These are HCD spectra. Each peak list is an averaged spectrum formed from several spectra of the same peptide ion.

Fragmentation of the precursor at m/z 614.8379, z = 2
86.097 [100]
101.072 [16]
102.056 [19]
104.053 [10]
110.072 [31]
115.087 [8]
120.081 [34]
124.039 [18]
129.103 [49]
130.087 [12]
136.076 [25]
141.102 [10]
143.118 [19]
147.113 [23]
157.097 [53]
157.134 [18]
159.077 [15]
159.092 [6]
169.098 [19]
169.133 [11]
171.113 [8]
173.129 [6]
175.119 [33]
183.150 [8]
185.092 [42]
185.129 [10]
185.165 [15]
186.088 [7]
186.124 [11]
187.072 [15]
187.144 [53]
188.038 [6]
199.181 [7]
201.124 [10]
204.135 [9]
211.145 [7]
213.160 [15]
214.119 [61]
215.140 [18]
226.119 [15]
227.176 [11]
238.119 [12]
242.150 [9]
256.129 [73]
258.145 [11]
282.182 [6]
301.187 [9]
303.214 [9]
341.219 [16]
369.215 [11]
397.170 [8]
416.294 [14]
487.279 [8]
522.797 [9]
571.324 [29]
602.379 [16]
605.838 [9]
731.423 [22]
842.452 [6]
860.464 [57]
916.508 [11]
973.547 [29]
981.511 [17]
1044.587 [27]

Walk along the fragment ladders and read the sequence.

Neutral mass 1227.661 Da (precursor m/z 614.8379, 2+).

y ions read from the C-terminal end; the starting point is water plus a proton (19.018):
y1 147.113: +128.095 = K
y2 303.214: +156.101 = R
y4 602.379: +299.165 = possibly L/I + W (order not shown)
y5 731.423: +129.044 = E
y6 860.464: +129.041 = E
y7 973.547: +113.083 = L/I
y8 1044.587: +71.040 = A
Going from the last y ion to the whole peptide (MH+): 184.08 = possibly P + S (order not shown)

Reading the b ions from the N-terminus, with a proton (1.007) as the start:
b2 185.092: +184.085 = possibly P + S (order not shown)
b3 256.129: +71.037 = A
b4 369.215: +113.086 = L/I

What the steps support is <184.085>ALEE<299.165>RK; they leave the rest open. L stands for leucine or isoleucine, which have the same mass.

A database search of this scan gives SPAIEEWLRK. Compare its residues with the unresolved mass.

SP weighs 184.085, for the gap of 184.085.
WL weighs 299.163, for the gap of 299.165.
Whole peptide: calculated 1227.661 Da, measured 1227.661.

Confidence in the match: 99%
Matched peaks:
86.097	imm(L/I)
102.056	imm(E)
129.103	y1-H2O
130.087	y1-NH3
141.102	int. PA-CO
147.113	y1
157.097	a2
157.134	int. AI-CO
159.092	imm(W)
169.098	int. PA
185.092	b2
185.129	int. AI
238.119	b3-H2O
256.129	b3
282.182	int. PAI
303.214	y2
341.219	a4
369.215	b4
487.279	y7++
522.797	y8++
571.324	y9++
602.379	y4
605.838	precursor-H2O++
731.423	y5
842.452	y6-H2O
860.464	y6
973.547	y7
1044.587	y8